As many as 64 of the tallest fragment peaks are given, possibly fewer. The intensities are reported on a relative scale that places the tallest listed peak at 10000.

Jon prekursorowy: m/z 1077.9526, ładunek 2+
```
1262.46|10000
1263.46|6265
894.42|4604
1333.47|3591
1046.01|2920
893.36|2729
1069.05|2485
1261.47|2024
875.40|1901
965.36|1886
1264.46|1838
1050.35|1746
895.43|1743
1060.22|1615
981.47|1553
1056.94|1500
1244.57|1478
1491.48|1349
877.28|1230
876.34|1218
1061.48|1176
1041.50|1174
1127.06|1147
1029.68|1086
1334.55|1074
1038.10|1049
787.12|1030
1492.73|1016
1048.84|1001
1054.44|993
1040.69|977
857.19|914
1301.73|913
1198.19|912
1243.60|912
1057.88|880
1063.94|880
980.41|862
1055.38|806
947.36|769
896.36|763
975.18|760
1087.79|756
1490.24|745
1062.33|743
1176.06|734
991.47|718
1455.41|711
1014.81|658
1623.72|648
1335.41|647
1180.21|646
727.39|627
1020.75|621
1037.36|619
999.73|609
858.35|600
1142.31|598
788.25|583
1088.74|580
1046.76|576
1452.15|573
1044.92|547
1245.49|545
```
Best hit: QVMASM[Oxidation]SAAPAEAPSC[Carbamidomethyl]AC[Carbamidomethyl]GDK (toss-up); else QVM[Oxidation]ASMSAAPAEAPSC[Carbamidomethyl]AC[Carbamidomethyl]GDK (long shot)
The fragments leave the site open.
Protein match: Diol dehydratase small subunit (pduE, A0AAC9QT38)
Annotated peaks (first sequence):
- 875.40: b9-H2O
- 877.28: y8-NH3
- 893.36: b9
- 894.42: y8
- 895.43: y8 M+1
- 947.36: y9-H2O
- 965.36: y9
- 1061.48: b11
- 1062.33: b11 M+1
- 1069.05: precursor-H2O^2+
- 1243.60: b13-H2O
- 1261.47: b13
- 1262.46: y12
- 1263.46: y12 M+1
- 1333.47: y13
- 1334.55: y13 M+1
- 1491.48: y15

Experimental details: In terms of species, the sample is from Eubacterium limosum. The digesting enzyme was trypsin. For these measurements the instrument was Orbitrap Fusion. MS2 resolution: low (0.5 m/z tolerance).